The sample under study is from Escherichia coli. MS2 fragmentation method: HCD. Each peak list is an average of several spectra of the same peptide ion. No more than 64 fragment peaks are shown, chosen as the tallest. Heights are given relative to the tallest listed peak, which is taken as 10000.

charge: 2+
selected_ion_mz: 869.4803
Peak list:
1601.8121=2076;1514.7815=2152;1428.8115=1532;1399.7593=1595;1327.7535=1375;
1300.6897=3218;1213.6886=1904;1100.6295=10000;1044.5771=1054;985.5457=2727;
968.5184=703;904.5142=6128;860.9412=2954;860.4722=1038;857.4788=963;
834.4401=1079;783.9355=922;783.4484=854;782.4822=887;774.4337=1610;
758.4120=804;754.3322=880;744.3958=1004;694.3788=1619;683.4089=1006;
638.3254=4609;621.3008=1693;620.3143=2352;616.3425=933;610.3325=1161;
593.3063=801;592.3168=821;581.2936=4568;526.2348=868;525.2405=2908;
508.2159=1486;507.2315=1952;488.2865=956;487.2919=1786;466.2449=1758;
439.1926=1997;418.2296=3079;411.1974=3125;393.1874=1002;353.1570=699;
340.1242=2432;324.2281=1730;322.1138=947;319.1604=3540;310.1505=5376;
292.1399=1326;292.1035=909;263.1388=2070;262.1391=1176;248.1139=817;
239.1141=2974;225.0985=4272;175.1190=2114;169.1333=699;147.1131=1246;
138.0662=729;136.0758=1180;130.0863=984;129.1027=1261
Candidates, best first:
1) TAHTNLPVPLIYVGDK, near certain
Elemental formula: C80H128N20O23
Theoretical neutral mass: 1736.9461 Da
Bond coverage: 13 of 15
Protein match: 2,3-bisphosphoglycerate-independent phosphoglycerate mutase (gpmI, P37689)
Residues: 461-476
Species: Escherichia coli
Order taken from the database: T1-A2, P7-V8
Matched peaks: y1-H2O 129.1027, y1-NH3 130.0863, Y immonium 136.0758, y1 147.1131, int. HT 239.1141, y2 262.1391, int. YV 263.1388, b3-H2O 292.1399, b3 310.1505, y3 319.1604, int. PLI 324.2281, int. HTN 353.1570, b4-H2O 393.1874, b4 411.1974, y4 418.2296, b9^2 466.2449, int. PLIY 487.2919, int. PLIY iso1 488.2865, b5-H2O 507.2315, b5-NH3 508.2159, b5 525.2405, b5 iso1 526.2348, y5 581.2936, a6 610.3325, b6-H2O 620.3143, b6-NH3 621.3008, b6 638.3254, int. PVPLIY 683.4089, y6 694.3788, y14-H2O^2 774.4337, y14^2 783.4484, b8 834.4401, precursor-H2O^2 860.4722, y8 904.5142, b10 1044.5771, y10 1100.6295, y12 1327.7535, y13 1428.8115